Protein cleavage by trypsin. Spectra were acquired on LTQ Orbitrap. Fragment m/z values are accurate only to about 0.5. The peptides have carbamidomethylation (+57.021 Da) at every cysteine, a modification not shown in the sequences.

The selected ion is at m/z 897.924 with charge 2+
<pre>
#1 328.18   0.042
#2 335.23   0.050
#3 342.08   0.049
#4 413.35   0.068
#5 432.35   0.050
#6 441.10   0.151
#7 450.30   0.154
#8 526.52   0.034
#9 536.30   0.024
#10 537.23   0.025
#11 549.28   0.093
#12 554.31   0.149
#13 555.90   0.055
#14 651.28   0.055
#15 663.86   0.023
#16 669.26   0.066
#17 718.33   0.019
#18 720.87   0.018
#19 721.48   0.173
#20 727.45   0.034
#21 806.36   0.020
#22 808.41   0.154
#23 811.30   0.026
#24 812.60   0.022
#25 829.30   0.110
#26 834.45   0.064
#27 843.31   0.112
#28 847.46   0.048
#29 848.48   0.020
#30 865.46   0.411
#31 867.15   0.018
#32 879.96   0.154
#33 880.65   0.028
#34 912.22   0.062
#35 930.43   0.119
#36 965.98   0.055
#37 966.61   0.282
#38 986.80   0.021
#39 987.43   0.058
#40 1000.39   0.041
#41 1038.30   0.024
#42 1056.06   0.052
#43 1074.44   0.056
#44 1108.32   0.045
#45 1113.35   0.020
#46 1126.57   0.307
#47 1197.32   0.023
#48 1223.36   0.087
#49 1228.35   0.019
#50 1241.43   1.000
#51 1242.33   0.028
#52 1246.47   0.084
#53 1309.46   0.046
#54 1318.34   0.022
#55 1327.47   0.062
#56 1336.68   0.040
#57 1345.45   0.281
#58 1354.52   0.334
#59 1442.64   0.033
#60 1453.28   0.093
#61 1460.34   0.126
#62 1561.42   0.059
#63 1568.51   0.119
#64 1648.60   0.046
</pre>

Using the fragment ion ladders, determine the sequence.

The precursor ion (m/z 897.924, charge 2+) has a neutral mass of 1793.833 Da.

y series (read from the C-terminus; start 19.018, water plus a proton):
y(n) 335.23: +316.21 = a gap, perhaps C(+57.02) + R
y(n) 450.30: +115.07 = D
y(n) 549.28: +98.98 = V
y(n) 721.48: +172.20 = a gap, perhaps A + T, or D + G
y(n) 808.41: +86.93 = S
y(n) 865.46: +57.05 = G
y(n) 966.61: +101.15 = T
y(n) 1126.57: +159.96 = C(+57.02)
y(n) 1241.43: +114.86 = D
y(n) 1354.52: +113.09 = L/I
y(n) 1568.51: +213.99 = a gap, perhaps D + V, or L/I + T
Interval from the last y ion to the full peptide (MH+): 226.33 = a gap, perhaps E + P, or L/I + L/I

Here is the b series, read from the N-terminus and starting from a proton (1.007):
b(n) 342.08: +341.07 = a stretch that the mass alone does not identify
b(n) 441.10: +99.02 = V
b(n) 554.31: +113.21 = L/I
b(n) 669.26: +114.95 = D
b(n) 829.30: +160.04 = C(+57.02)
b(n) 930.43: +101.13 = T
b(n) 987.43: +57.00 = G
b(n) 1074.44: +87.01 = S
b(n) 1246.47: +172.03 = a gap, perhaps A + T, or D + G
b(n) 1345.45: +98.98 = V
b(n) 1460.34: +114.89 = D
b(n) 1648.60: +188.26 = a gap, perhaps G + M, or S + T
Difference between MH+ less water and the last b ion: 128.23 = K/Q

The complement of y 1568.51 lies 114.74 from b 342.08: D

Putting the steps together: [gap 226.33]DVLDCTGS[gap 172.03]VD[gap 188.26](K/Q). This is not a full sequence. Any L could be I.

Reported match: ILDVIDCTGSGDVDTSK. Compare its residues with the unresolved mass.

226.33 Da is IL, whose residues add up to 226.168.
172.03 Da is GD, whose residues add up to 172.048.
188.26 Da is TS, whose residues add up to 188.080.
Calculated mass 1793.835 Da; observed 1793.833 Da.

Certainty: secure, 99%
Identified fragments: y(12) at 1241.43 | y(9) at 865.46 | y(13) at 1354.52 | y(11) at 1126.57 | y(10) at 966.61 | b(13) at 1345.45 | y(7) at 721.48 | y(4) at 450.30 | y(8) at 808.41 | b(4) at 441.10 | b(5) at 554.31 | b(14) at 1460.34 | b(8) at 930.43 | y(15) at 1568.51 | b(7) at 829.30 | y(5) at 549.28 | y(12)-18 at 1223.36 | b(12) at 1246.47 | a(4) at 413.35 | b(6) at 669.26 | b(13)-18 at 1327.47 | b(9) at 987.43 | b(10) at 1074.44 | b(6)-18 at 651.28 | y(3) at 335.23 | b(3) at 342.08 | y(9)-18 at 847.46 | b(16) at 1648.60 | y(11)-18 at 1108.32 | y(13)-18 at 1336.68 | y(14)^2+ at 727.45 | b(14)-18 at 1442.64 | y(12) iso1 at 1242.33 | b(7)-18 at 811.30 | b(5)-18 at 536.30 | b(11)-18 at 1113.35 | y(9)-18 iso1 at 848.48 | b(12)-18 at 1228.35